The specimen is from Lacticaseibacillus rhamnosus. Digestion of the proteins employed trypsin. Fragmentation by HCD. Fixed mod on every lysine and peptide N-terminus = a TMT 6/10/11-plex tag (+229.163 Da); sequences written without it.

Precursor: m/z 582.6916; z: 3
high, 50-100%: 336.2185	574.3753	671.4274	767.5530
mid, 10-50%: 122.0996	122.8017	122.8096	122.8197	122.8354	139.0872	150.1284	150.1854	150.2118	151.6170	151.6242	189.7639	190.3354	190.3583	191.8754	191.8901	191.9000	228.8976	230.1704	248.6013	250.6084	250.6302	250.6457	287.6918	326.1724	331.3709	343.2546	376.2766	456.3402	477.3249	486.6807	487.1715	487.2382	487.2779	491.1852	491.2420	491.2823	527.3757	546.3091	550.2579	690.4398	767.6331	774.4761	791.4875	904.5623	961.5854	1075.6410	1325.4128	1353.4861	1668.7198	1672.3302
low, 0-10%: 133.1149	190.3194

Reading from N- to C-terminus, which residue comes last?
Lysine, K.

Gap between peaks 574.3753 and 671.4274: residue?
Between the peaks lies a gap of 97.0521, matching proline (P), for which the residue mass is 97.0528.

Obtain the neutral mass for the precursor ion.
Subtract 1.00728 from the m/z and multiply the result by 3: 1745.053 Da.

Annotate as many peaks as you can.
230.1704 is tag ion | 287.6918 is y3(2+) | 336.2185 is y4(2+) | 343.2546 is b1 | 376.2766 is y1 | 456.3402 is b2 | 477.3249 is y2 | 527.3757 is b3 | 574.3753 is y3 | 671.4274 is y4 | 690.4398 is b4 | 791.4875 is b5 | 904.5623 is b6 | 961.5854 is b7 | 1075.6410 is b8

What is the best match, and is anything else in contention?
1) ILAYTLGNPPTK	99%

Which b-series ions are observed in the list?
b1, b2, b3, b4, b5, b6, b7 and b8.

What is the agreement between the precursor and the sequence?
Since the calculated m/z is 582.6904, the error works out to +2.1 ppm.

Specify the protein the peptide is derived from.
Aminopeptidase (CYJ91_13175, A0AAP8IZ23), residues 214 to 225 (not unique: other genes encoding it, 2).